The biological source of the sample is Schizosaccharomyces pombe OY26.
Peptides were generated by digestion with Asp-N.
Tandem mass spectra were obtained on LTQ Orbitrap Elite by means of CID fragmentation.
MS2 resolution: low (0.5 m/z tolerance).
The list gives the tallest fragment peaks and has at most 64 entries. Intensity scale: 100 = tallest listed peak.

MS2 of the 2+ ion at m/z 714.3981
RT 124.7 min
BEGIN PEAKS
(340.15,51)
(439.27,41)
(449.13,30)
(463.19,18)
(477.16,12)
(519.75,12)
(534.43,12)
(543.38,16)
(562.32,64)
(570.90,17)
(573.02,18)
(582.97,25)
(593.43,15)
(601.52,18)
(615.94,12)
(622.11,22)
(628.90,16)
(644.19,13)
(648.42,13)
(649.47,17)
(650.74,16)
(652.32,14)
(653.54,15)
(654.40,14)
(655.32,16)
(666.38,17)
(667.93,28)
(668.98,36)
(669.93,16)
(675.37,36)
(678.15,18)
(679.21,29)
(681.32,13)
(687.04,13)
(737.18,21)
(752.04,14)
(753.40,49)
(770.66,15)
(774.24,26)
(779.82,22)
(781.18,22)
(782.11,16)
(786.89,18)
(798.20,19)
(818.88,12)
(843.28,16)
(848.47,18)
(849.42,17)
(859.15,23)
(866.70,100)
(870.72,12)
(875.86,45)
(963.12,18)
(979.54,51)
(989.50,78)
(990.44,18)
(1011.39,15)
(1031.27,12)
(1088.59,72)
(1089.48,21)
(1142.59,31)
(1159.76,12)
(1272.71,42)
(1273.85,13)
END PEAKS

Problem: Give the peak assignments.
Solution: 989.50 [b9]; 1088.59 [b10]; 562.32 [b5]; 340.15 [y3]; 979.54 [y9]; 753.40 [y7]; 1272.71 [b12]; 439.27 [y4]; 675.37 [b6]; 1142.59 [y10]; 449.13 [b4]; 1089.48 [b10 iso1]; 990.44 [b9 iso1]; 848.47 [y8-H2O or a8]; 1273.85 [b12 iso1]; 1159.76 [b11]

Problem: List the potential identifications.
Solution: DVAYLINSLVAIH
ID confidence: 98%

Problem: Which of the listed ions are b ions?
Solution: b4, b5, b6, b9, b10, b11 and b12.